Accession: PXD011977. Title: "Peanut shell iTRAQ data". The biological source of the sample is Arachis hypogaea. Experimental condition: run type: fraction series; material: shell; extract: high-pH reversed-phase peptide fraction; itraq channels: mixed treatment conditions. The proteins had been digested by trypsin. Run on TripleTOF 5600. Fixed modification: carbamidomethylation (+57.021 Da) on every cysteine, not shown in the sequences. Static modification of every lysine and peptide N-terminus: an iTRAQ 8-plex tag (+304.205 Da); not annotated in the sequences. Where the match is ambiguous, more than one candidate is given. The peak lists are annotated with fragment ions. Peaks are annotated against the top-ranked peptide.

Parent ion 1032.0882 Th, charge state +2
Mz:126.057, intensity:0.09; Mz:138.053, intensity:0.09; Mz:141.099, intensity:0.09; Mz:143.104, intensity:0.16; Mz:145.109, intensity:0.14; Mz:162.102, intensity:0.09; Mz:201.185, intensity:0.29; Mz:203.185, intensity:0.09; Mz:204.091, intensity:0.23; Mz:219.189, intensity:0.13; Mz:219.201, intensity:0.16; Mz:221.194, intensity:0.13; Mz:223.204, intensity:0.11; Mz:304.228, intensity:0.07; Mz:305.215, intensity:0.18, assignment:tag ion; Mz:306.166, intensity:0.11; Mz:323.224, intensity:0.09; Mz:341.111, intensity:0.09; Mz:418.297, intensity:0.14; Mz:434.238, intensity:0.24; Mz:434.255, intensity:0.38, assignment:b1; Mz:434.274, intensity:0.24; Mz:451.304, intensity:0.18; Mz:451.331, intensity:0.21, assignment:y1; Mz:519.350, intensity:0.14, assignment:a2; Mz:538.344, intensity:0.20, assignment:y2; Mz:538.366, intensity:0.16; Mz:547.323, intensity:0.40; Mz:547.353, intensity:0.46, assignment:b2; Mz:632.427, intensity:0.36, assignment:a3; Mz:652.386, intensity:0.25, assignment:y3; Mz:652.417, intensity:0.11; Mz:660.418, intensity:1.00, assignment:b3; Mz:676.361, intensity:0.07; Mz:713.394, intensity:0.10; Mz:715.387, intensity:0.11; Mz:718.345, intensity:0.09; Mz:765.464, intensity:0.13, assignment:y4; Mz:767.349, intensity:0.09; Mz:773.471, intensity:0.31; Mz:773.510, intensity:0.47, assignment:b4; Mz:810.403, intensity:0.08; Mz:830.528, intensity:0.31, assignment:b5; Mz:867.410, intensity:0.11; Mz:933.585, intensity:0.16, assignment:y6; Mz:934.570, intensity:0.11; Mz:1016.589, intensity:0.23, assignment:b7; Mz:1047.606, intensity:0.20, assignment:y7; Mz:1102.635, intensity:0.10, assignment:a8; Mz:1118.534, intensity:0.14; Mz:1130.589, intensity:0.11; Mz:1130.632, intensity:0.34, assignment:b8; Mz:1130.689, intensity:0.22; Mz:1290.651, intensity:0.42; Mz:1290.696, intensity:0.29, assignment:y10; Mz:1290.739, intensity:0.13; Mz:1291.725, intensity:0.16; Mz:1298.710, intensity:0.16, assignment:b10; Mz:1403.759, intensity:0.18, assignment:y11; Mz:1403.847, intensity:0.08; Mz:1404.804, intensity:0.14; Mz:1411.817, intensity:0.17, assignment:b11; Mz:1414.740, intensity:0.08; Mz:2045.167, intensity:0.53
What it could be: {"ELIIGGENPALNSK": 0.99}
Mods: only the fixed ones; Elemental formula: C77[13C]14H155N23[15N]2O28; Calculated mass: 2062.1884 Da; Error: -12.9 ppm; Bonds covered: 11 of 13; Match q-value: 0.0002